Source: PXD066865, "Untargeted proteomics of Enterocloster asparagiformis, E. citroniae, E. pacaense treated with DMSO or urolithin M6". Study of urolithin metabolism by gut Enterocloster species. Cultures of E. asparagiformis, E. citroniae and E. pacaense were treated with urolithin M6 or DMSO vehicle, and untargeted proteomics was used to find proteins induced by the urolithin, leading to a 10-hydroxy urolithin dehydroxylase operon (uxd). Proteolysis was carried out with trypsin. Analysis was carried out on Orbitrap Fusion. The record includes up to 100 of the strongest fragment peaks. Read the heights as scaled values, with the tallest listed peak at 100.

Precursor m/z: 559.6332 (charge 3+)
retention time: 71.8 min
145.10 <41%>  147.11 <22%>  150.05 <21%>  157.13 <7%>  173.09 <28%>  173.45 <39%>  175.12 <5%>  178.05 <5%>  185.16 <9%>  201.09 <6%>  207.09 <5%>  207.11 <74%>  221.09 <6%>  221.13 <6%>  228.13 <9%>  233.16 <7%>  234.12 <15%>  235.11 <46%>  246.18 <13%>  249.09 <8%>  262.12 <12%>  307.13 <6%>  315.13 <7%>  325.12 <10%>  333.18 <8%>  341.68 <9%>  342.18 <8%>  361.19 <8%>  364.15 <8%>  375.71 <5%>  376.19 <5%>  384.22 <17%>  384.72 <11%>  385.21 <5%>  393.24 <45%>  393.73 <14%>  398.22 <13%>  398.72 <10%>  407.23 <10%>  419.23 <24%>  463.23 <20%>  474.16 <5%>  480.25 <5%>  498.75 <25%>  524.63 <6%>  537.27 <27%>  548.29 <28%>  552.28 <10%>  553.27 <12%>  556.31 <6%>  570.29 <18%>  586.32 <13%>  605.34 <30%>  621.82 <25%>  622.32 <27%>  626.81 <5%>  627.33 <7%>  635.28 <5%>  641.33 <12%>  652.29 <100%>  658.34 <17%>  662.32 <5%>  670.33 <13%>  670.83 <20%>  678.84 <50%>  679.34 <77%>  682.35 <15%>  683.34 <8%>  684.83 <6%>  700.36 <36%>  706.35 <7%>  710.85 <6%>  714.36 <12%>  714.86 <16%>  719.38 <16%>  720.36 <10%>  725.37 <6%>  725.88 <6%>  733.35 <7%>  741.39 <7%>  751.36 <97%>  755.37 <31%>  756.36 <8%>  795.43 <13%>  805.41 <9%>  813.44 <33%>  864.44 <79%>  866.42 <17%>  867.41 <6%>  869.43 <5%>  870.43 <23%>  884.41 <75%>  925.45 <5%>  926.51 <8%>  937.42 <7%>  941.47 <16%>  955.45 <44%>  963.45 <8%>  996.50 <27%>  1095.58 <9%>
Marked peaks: y1 147.11 | b2 228.13 | int GFG 262.12 | y3 333.18 | b6-H2O(2+) 341.68 | b7-H2O(2+) 398.22 | b7(2+) 407.23 | y4 480.25 | y5 537.27 | y6 652.29 | b6-H2O 682.35 | b6 700.36 | y7-H2O 733.35 | y7 751.36 | b7-H2O 795.43 | b7 813.44 | y8 864.44
Candidate: VQKENTIIVDGFGEK (confidence 99%)
Mods: none | Molecular formula: C74H121N19O25 | Theoretical neutral mass: 1675.8781 Da | Precursor mass error: -0.2 ppm | Bond coverage: 9 of 14 | From protein: Chaperonin GroEL (groL, C0CXN0) | Residues: 323-337 | Species: [Clostridium] asparagiforme